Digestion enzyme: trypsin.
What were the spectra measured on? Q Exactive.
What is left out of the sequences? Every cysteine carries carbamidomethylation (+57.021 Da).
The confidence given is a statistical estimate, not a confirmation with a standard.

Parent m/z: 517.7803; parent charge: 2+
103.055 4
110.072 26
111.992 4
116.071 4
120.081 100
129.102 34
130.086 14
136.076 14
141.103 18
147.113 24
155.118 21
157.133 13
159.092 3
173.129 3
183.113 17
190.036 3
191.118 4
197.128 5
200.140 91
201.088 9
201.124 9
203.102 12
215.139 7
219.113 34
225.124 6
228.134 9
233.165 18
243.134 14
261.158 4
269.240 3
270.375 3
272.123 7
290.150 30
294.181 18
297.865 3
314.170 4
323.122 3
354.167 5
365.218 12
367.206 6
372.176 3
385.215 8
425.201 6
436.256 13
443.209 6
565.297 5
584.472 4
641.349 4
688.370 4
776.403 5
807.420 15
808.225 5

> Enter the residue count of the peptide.
Peptide length = 9 residues.

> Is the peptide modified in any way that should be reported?
Nope.

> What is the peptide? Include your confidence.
{"NIEIEAAFK": "99%"}

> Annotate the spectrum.
147.113: y1 | 294.181: y2 | 365.218: y3 | 436.256: y4 | 565.297: y5 | 807.420: y7 | 228.134: b2 | 129.102: y1-H2O | 130.086: y1-NH3 | 200.140: a2 | 191.118: internal AF-CO | 201.088: internal EA | 215.139: internal IE-CO | 219.113: internal AF | 225.124: internal IE-H2O | 243.134: internal IE | 272.123: internal EAA | 290.150: internal AAF | 314.170: internal IEA | 354.167: internal EIE-H2O | 372.176: internal EIE | 120.081: immonium F